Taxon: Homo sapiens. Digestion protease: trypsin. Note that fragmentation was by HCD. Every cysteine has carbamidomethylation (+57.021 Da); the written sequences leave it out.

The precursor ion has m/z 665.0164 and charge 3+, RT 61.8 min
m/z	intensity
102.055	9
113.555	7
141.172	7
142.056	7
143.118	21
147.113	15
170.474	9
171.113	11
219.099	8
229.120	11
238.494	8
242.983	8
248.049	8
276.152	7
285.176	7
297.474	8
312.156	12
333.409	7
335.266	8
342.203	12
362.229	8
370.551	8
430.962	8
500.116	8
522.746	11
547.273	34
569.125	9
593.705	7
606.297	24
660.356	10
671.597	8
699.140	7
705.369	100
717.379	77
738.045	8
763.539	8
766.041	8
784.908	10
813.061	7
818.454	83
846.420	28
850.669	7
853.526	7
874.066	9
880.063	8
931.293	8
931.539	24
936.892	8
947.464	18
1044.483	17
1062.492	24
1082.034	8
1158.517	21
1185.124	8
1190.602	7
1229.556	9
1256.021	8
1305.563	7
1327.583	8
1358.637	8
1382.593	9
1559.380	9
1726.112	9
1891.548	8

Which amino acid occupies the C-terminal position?
Lysine [K].

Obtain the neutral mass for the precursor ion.
Take the m/z, subtract 1.00728, multiply what remains by 3, and you get 1992.027 Da.

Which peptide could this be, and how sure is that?
1. [+43.0058]-PNHTLVLLDTEGLGDVEK, 99%

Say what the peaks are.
[(147.113, "y1"), (276.152, "y2"), (547.273, "y5"), (660.356, "y6"), (717.379, "y7"), (846.420, "y8"), (947.464, "y9"), (1062.492, "y10"), (606.297, "b5"), (705.369, "b6"), (818.454, "b7"), (931.539, "b8"), (1044.483, "y10-H2O"), (522.746, "y10-H2O²⁺"), (143.118, "internal GL-CO"), (171.113, "internal GL"), (229.120, "internal LD"), (342.203, "internal LLD"), (102.055, "immonium E")]